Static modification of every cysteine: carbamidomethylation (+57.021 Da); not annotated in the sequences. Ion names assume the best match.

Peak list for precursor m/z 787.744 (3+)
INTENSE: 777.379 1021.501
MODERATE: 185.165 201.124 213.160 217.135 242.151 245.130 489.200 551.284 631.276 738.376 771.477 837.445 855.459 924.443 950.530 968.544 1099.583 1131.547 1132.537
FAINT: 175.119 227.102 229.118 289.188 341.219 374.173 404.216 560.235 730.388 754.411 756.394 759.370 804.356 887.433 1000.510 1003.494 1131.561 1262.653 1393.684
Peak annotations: 185.17: a2, 201.12: y2-NH3, 213.16: b2, 217.14: IM-CO internal, 227.10: PE internal, 242.15: LQ internal, 245.13: IM internal, 289.19: y3, 341.22: b4, 374.17: FPE internal, 404.22: y4, 489.20: PEFD internal, 551.28: y5, 560.24: PEFDA internal, 631.28: PEFDAA internal, 754.41: b8, 759.37: y7-H2O, 777.38: y7, 837.45: b9-H2O, 855.46: b9, 924.44: y8, 950.53: b10-H2O, 968.54: b10, 1003.49: y9-H2O, 1021.50: y9, 1099.58: b11, 1131.55: y10-H2O, 1132.54: y10-NH3, 1262.65: y11, 1393.68: y12
Peptide call: VIAGINADTIMLQPFPEFDAAK, very high, 99%
PTMs: none | Calculated mass: 2360.2086 Da | Cleavages seen: 12 of 21 | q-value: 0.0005 | Protein: Valine--tRNA ligase (valS, A0A2T4XVF7) | Location: 767-788 | Neutral mass: 2360.210 Da | Residues the ladder does not order: V1-I2, A3-G4, I5-D8, L12-Q13, P16-E17, A20-K22

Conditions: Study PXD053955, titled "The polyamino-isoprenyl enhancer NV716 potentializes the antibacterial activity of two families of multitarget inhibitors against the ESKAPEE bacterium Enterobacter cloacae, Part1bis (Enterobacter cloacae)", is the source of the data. Organism of origin: Enterobacter cloacae. Recorded for this sample: strain: ATCC 23355; material: cell lysate; extract: streptavidin enrichment of click-labelled proteins. The digesting enzyme was trypsin. Which instrument? Q Exactive Plus. Multiply charged fragments may be listed at their singly charged m/z, since the data were charge-deconvoluted.